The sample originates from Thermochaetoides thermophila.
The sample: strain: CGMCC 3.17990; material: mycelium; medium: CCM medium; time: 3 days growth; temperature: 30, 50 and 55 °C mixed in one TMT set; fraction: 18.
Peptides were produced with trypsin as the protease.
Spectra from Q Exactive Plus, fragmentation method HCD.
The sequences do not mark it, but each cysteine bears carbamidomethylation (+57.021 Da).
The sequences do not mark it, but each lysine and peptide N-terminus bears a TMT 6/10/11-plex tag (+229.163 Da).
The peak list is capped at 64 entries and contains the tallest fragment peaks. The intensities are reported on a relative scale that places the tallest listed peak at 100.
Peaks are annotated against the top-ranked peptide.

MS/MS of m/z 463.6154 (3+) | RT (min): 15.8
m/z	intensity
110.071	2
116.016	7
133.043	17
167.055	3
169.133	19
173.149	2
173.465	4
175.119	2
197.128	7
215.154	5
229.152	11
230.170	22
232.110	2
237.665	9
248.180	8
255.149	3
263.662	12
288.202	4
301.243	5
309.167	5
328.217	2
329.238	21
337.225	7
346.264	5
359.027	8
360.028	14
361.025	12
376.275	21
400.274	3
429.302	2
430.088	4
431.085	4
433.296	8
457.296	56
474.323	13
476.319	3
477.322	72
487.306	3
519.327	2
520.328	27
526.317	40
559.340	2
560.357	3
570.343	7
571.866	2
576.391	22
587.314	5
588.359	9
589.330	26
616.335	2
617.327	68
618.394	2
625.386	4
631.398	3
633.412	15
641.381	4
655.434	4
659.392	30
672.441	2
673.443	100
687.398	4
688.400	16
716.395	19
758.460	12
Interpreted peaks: 376.275 y1 +K | 477.322 y2 +T | 576.391 y3 +V | 673.443 y4 +P | 337.225 y4(2+) | 329.238 b1 +V | 457.296 b2 +Q | 617.327 b3 +C | 716.395 b4 +V | 655.434 y4-H2O | 328.217 y4-H2O(2+) | 301.243 a1 | 429.302 a2 | 589.330 a3 | 688.400 a4 | 169.133 internal VP-CO | 197.128 internal VP | 133.043 C(cam) immonium | 230.170 whole tag
Candidate peptides: {"VQCVPVTK": "confident, 99%"}
PTMs: only the fixed ones; Theoretical neutral mass: 1387.8263 Da; Mass error: -1.4 ppm; Share of listed intensity explained: 61%; Cleavages seen: 7 of 7